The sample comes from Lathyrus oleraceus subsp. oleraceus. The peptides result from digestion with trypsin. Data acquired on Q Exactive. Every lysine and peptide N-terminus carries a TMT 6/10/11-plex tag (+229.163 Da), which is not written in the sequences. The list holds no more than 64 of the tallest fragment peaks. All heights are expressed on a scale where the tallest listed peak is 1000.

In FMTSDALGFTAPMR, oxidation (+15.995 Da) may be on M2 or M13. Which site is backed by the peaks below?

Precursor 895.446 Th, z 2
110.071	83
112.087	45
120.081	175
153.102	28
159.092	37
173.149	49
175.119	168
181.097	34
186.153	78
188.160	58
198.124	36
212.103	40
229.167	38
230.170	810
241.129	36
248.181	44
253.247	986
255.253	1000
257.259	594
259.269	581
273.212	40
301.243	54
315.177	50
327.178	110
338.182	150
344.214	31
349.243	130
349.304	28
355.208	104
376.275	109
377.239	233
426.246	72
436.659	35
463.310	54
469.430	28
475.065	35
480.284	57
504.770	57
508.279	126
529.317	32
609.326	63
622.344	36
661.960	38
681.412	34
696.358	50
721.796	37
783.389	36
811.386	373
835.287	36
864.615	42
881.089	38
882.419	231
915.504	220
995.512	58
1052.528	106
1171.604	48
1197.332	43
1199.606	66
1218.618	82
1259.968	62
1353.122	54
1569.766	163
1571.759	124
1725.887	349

It is on M13, making the peptide FMTSDALGFTAPM[Oxidation]R. When tested against b_2 at 508.279, b_5 at 811.386 and b_6 at 882.419, the placement at M13 holds and the placement at M2 does not.

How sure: very strong
Peak annotations:
- immonium R-NH3, 112.087
- immonium F, 120.081
- y_1, 175.119
- cleaved tag, 230.170
- a_1, 349.243
- y_3-CH4SO, 355.208
- b_1, 377.239
- y_4-CH4SO, 426.246
- a_2, 480.284
- b_2, 508.279
- b_3, 609.326
- b_4, 696.358
- a_5, 783.389
- b_5, 811.386
- b_6, 882.419
- y_9-CH4SO, 915.504
- b_7, 995.512
- b_8, 1052.528
- a_9, 1171.604
- b_9, 1199.606
- y_12-CH4SO, 1218.618